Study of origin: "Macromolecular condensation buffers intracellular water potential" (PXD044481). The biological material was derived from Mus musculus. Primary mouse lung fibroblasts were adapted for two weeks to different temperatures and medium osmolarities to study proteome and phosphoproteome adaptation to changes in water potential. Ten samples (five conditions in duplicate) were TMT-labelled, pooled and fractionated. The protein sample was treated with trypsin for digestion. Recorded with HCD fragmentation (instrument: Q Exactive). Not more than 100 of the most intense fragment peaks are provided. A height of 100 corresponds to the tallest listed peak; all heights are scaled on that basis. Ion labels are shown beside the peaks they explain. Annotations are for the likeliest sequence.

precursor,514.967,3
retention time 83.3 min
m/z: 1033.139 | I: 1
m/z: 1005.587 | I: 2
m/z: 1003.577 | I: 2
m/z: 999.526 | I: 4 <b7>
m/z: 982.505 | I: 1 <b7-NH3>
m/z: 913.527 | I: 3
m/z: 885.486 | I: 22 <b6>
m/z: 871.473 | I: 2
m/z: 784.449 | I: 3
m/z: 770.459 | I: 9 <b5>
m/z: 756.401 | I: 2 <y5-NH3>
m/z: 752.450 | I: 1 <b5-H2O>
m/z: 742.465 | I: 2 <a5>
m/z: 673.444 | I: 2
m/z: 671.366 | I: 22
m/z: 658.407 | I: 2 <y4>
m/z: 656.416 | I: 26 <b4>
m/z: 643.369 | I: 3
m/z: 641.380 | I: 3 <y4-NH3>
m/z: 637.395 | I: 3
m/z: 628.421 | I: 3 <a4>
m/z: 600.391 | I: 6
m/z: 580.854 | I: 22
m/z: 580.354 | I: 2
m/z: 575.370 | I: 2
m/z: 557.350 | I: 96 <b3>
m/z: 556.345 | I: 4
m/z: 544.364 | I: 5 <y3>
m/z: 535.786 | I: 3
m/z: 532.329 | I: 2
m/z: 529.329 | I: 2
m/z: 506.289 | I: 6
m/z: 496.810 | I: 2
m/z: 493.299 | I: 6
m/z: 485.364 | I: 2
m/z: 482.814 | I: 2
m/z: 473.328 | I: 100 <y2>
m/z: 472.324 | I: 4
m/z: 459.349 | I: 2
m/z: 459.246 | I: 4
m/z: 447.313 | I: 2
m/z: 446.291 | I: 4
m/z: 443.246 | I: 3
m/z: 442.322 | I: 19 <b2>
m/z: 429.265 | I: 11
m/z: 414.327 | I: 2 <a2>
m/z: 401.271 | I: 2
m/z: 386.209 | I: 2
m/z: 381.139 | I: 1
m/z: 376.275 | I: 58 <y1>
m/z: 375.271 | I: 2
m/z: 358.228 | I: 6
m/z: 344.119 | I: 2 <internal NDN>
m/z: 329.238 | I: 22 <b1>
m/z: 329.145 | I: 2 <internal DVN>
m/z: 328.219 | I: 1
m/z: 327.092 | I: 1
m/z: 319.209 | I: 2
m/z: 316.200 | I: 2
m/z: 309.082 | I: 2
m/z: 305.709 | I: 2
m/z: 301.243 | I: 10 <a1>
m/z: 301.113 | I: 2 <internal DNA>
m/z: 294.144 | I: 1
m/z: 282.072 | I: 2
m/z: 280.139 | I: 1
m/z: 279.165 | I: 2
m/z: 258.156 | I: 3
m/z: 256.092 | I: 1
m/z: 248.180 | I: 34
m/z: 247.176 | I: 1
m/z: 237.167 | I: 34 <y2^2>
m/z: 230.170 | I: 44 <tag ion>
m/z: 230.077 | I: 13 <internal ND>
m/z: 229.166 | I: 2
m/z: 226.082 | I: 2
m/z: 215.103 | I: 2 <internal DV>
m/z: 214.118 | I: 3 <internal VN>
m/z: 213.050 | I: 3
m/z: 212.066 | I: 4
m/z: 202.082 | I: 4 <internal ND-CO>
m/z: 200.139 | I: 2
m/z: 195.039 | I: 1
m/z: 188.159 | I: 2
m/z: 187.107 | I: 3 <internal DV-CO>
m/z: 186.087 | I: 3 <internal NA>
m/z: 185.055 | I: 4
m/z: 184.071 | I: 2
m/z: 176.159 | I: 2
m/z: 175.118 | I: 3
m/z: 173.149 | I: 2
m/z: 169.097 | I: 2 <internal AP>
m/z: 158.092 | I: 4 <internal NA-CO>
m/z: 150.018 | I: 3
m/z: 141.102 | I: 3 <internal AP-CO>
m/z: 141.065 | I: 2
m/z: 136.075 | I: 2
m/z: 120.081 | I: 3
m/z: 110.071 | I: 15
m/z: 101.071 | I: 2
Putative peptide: [TMT6plex]-VLDVNDNAPK[TMT6plex] [99%]
Mods: a TMT 6/10/11-plex tag on the N-terminus and a TMT 6/10/11-plex tag on K10
Share of listed intensity explained: 66%
Bond coverage: 9 of 9
Measured neutral mass: 1541.879 Da